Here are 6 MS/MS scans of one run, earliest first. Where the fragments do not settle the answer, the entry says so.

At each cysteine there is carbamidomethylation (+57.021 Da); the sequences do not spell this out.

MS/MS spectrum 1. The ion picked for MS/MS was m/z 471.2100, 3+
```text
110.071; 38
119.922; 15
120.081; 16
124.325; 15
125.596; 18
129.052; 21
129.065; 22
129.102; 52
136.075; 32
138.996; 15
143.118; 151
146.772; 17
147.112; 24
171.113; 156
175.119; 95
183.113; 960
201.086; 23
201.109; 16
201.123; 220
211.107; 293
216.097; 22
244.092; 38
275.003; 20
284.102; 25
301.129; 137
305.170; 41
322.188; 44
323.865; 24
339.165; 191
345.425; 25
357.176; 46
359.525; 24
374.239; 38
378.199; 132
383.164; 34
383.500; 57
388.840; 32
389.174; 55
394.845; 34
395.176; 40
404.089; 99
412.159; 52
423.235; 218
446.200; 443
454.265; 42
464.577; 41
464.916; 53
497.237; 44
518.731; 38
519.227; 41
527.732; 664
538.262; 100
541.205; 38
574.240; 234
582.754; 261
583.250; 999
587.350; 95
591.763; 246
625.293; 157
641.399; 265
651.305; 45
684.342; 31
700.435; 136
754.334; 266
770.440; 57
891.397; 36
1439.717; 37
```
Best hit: EVQYHESDTFR with an M+1 precursor (90%)
Chemical formula: C61H87N17O22
Protein: Advillin (AVIL, O75366)
Protein positions: 95-105
Protein's organism: Homo sapiens
Fragment matches: y1 (175.119); y2 (322.188); y3 (423.235); y4 (538.262); y5 (625.293); y6 (754.334); y7 (891.397); y7++ (446.200); y8++ (527.732); y9++ (591.763); y9+++ (394.845); b3 (357.176); y8-H2O++ (518.731); y9-H2O++ (582.754); y9-NH3++ (583.250); b2-H2O (211.107); b3-H2O (339.165); a2 (201.123); int YH (301.129); H immonium (110.071); F immonium (120.081); Y immonium (136.075); y9+++ 13C (395.176)

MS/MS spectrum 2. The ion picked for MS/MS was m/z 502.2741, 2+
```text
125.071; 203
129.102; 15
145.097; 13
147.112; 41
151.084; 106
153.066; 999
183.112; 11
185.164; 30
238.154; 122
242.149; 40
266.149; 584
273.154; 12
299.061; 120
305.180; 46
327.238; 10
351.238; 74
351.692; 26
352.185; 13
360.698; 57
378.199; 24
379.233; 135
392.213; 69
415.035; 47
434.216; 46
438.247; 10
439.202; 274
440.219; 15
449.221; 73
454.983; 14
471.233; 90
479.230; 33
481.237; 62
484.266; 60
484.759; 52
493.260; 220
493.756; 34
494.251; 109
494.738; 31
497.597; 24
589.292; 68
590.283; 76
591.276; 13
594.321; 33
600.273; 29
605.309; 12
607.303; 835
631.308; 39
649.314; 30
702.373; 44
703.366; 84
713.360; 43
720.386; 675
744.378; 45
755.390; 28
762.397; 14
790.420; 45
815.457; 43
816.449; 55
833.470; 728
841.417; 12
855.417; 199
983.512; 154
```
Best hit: [Acetyl]-AGLLNTSGTK (99%)
Chemical formula: C42H74N12O16
Error: -0.9 ppm
Protein: Protein VAC14 homolog (VAC14, Q08AM6)
Protein positions: 503-512
Protein's organism: Homo sapiens
Fragment matches: y1 (147.112); y3 (305.180); y4 (392.213); y5 (493.260); y6 (607.303); y7 (720.386); y7++ (360.698); y8 (833.470); y1-H2O (129.102); y6-H2O (589.292); y7-H2O (702.373); y7-NH3 (703.366); y7-H2O++ (351.692); y7-NH3++ (352.185); y8-H2O (815.457); y8-NH3 (816.449); b2-H2O (153.066); b3-H2O (266.149); b4-H2O (379.233); b6-H2O (594.321); precursor-NH3++ (493.756)

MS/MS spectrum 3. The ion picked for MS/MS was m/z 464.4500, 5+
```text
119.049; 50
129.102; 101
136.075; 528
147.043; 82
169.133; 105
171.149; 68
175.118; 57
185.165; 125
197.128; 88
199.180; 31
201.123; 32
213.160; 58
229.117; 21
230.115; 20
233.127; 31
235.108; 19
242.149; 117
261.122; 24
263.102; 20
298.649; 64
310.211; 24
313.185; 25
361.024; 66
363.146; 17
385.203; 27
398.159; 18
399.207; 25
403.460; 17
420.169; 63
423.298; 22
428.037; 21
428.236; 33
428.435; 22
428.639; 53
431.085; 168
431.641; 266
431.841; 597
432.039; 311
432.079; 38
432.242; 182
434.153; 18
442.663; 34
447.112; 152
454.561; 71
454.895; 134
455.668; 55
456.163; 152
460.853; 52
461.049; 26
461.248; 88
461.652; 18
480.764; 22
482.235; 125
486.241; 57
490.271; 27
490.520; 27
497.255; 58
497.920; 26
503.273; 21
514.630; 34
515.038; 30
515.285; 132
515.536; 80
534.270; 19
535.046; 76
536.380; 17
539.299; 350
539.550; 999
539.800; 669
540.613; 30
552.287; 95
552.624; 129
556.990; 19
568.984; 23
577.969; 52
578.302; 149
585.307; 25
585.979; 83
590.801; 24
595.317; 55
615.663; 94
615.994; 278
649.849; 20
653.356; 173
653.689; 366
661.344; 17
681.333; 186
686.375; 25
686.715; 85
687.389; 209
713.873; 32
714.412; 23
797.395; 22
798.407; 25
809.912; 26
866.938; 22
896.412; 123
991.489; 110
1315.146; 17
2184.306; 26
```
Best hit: YPVLLLEKPLDREHQSSHR with an M+1 precursor (60%) or YPVLLLEKPLDREHQ[Deamidated]SSHR (30%)
A deamidated peptide is hard to tell from a heavier isotope of the unmodified one.
Protein: Protocadherin gamma-B1 (PCDHGB1, Q9Y5G3)
Protein positions: 188-206
Protein's organism: Homo sapiens
Fragment matches for the leading candidate: y1 (175.118); y3 (399.207); y4 (486.241); y11++ (681.333); y11+++ (454.561); y12+++ (497.255); y13++ (809.912); y14+++ (577.969); y15+++ (615.663); y16+++ (653.356); y17+++ (686.375); y18^5 (431.641); b2 (261.122); y4-NH3++ (235.108); y5-H2O++ (298.649); a2 (233.127); precursor-NH3^5 (460.853); Y immonium (136.075); y18^5 13C (431.841); y18^5 13C2 (432.039); y18^5 13C3 (432.242); y11+++ 13C (454.895); precursor-NH3^5 13C (461.049); y14+++ 13C (578.302); y15+++ 13C (615.994); y16+++ 13C (653.689); y17+++ 13C (686.715)

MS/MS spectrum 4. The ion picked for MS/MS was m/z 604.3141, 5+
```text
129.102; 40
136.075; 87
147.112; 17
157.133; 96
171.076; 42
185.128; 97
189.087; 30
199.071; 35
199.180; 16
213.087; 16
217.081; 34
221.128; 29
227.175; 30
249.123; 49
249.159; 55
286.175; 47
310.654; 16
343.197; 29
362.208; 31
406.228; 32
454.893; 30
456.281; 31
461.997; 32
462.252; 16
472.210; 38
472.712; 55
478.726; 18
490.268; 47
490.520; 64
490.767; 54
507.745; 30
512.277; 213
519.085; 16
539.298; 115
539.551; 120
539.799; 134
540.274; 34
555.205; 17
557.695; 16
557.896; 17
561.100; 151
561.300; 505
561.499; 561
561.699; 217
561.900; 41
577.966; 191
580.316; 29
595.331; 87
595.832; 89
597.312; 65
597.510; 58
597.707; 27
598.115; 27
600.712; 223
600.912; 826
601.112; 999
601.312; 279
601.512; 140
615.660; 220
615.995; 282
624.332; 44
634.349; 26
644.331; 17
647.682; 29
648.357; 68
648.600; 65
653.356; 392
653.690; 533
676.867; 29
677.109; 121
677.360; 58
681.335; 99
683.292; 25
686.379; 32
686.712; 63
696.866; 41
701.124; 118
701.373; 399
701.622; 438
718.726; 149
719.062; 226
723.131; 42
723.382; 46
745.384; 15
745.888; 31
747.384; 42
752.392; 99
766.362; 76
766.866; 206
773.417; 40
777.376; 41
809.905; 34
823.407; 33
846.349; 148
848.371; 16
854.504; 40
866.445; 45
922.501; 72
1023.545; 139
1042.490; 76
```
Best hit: ESPDGSKYPVLLLEKPLDREHQSSHR (90%)
Chemical formula: C131H209N39O43
Error: -0.8 ppm
Protein: Protocadherin gamma-B1 (PCDHGB1, Q9Y5G3)
Protein positions: 181-206
Protein's organism: Homo sapiens
Fragment matches: y11++ (681.335); y12++ (745.384); y13++ (809.905); y13+++ (540.274); y14++ (866.445); y14+++ (577.966); y15+++ (615.660); y16+++ (653.356); y17+++ (686.379); y18+++ (718.726); y24^5 (561.100); b2 (217.081); b2-H2O (199.071); b6-H2O (555.205); b7-H2O (683.292); b9-H2O++ (472.210); b10-H2O (1042.490); a2 (189.087); precursor-H2O^5 (600.712); precursor-NH3^5 (600.912); Y immonium (136.075); precursor-NH3^5 13C (601.112); precursor-NH3^5 13C2 (601.312); precursor-NH3^5 13C3 (601.512); y15+++ 13C (615.995); y16+++ 13C (653.690); y17+++ 13C (686.712); y18+++ 13C (719.062)

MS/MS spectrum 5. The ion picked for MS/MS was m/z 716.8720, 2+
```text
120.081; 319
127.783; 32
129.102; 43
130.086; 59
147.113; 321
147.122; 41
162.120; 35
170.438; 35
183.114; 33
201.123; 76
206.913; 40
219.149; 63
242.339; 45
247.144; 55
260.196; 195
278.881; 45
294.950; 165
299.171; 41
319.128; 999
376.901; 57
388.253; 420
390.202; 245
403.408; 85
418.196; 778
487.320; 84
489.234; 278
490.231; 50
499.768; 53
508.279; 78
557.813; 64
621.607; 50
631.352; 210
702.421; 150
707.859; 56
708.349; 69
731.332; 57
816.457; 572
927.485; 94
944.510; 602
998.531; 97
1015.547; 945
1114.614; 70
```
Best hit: [Acetyl]-EFVAQNNTVQIK (99%)
Chemical formula: C63H101N17O21
Error: -4.4 ppm
Protein: Protein VAC14 homolog (VAC14, Q08AM6)
Protein positions: 39-50
Protein's organism: Homo sapiens
Fragment matches: y1 (147.113); y2 (260.196); y3 (388.253); y4 (487.320); y6 (702.421); y7 (816.457); y8 (944.510); y9 (1015.547); y9++ (508.279); y10 (1114.614); y10++ (557.813); y11++ (631.352); b2 (319.128); b3 (418.196); b4 (489.234); b6 (731.332); y1-H2O (129.102); y1-NH3 (130.086); y8-NH3 (927.485); y9-NH3 (998.531); y9-NH3++ (499.768); a3 (390.202); precursor-H2O++ (707.859); int TV-H2O (183.114); int TV (201.123); int FV-CO (219.149); int FV (247.144); int VAQ (299.171); F immonium (120.081)

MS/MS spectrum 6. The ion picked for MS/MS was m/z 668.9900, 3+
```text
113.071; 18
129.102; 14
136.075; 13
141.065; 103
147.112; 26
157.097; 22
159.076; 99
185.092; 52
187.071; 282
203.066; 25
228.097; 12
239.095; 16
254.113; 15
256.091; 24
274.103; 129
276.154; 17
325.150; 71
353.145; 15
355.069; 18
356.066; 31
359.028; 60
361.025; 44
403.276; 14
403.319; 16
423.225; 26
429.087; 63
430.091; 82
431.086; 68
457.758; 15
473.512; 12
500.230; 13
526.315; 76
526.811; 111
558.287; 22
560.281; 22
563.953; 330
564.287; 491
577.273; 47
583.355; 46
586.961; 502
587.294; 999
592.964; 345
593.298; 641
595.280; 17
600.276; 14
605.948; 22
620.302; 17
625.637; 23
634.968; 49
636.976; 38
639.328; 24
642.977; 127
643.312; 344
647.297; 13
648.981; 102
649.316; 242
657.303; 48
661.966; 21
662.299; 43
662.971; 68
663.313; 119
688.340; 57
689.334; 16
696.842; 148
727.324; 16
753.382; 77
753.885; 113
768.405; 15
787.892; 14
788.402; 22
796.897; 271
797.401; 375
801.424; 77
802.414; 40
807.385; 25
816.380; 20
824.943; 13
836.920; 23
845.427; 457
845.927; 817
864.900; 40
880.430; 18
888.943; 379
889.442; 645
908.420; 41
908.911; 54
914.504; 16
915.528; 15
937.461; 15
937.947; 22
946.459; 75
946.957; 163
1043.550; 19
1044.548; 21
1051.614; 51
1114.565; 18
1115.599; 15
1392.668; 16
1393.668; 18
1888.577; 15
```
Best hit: [Acetyl]-ADSPSIDYAELLQHFEK (99%)
Chemical formula: C90H133N21O31
Error: +0.3 ppm
Protein: Protein VAC14 homolog (VAC14, Q08AM6)
Protein positions: 741-757
Protein's organism: Homo sapiens
Fragment matches: y1 (147.112); y2 (276.154); y3 (423.225); y4 (560.281); y5 (688.340); y6 (801.424); y7 (914.504); y7++ (457.758); y8 (1043.550); y10++ (639.328); y11 (1392.668); y11++ (696.842); y12++ (753.382); y13++ (796.897); y14++ (845.427); y14+++ (563.953); y15++ (888.943); y15+++ (592.964); y16++ (946.459); y1-H2O (129.102); y13-H2O++ (787.892); y14-NH3++ (836.920); y15-NH3++ (880.430); y16-H2O++ (937.461); y16-NH3++ (937.947); precursor-NH3+++ (663.313); Y immonium (136.075); y14+++ 13C (564.287); y15+++ 13C (593.298); y12++ 13C (753.885); y13++ 13C (797.401); y14++ 13C (845.927); y15++ 13C (889.442); y16++ 13C (946.957); y8 13C (1044.548); y11 13C (1393.668)

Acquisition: The analysed material came from Homo sapiens. Protease used: trypsin. Tandem mass spectra were obtained by HCD.